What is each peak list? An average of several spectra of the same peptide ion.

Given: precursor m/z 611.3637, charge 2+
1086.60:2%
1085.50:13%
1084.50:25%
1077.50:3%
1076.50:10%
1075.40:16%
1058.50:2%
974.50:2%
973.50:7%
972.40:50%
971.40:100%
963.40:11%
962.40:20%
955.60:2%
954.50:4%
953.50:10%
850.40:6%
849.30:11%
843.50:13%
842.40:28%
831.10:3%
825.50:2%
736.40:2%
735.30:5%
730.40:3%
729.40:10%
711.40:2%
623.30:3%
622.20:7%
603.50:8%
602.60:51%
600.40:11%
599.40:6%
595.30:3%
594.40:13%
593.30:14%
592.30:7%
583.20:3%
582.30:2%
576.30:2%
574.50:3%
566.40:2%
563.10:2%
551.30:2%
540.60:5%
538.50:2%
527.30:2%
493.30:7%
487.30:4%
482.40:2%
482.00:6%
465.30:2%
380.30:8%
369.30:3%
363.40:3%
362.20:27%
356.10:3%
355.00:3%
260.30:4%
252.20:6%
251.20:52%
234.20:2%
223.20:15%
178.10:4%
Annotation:
971.40: y8
251.20: b2
602.60: precursor-H2O 2+
972.40: y8 iso1
842.40: y7
362.20: b3-H2O
1084.50: y9
962.40: b8
1075.40: b9
223.20: a2
1085.50: y9 iso1
843.50: y7 iso1
849.30: b7
963.40: b8 iso1
600.40: y5
1076.50: b9 iso1
729.40: y6
953.50: y8-H2O
622.20: b5
493.30: b4
850.40: b7 iso1
735.30: b6
487.30: y4
583.20: y5-NH3
730.40: y6 iso1
623.30: b5 iso1
363.40: b3-H2O iso1
711.40: y6-H2O
582.30: y5-H2O
736.40: b6 iso1
465.30: a4
1058.50: b9-NH3
825.50: y7-NH3
Call: HLELELNLLK (confidence 99%)
Formula: C56H96N14O16
Share of listed intensity explained: 80%
Order taken from the database: none

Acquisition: Taxon: Rattus norvegicus. MS2 fragmentation method: CID. Low-resolution MS/MS; allow 0.5 m/z on fragment masses.